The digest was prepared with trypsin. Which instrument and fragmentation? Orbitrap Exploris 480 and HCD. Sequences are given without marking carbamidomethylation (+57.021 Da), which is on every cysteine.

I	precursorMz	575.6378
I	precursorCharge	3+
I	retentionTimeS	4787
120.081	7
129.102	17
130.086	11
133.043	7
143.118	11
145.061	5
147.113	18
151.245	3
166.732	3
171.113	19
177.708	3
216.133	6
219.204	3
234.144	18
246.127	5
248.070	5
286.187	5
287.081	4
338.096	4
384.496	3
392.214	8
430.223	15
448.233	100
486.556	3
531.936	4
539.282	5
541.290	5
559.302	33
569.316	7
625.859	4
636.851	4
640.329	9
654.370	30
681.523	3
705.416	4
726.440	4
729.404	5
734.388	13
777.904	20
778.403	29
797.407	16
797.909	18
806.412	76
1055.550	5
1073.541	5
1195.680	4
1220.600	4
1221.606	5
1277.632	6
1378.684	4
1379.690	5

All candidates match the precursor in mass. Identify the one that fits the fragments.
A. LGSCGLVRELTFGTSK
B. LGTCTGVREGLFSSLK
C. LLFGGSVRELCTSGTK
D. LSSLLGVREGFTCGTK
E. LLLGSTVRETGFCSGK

A
A count of matched b and y ions gives 12 for A, 5 for B, 3 for C, 2 for D and 2 for E.

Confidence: confident
Interpreted peaks: 120.08 = imm(F) | 129.10 = y1-H2O | 130.09 = y1-NH3 | 133.04 = imm(C(cam)) | 143.12 = a2 | 145.06 = internal-GS | 147.11 = y1 | 171.11 = b2 | 216.13 = y2-H2O | 234.14 = y2 | 248.07 = internal-SC | 392.21 = y4 | 539.28 = y5 | 569.32 = y10^2 | 625.86 = y11^2 | 640.33 = y6 | 654.37 = y12^2 | 734.39 = y13^2 | 777.90 = y14^2 | 778.40 = y14^2 iso1 | 797.41 = y15-H2O^2 | 797.91 = y15-H2O^2 iso1 | 806.41 = y15^2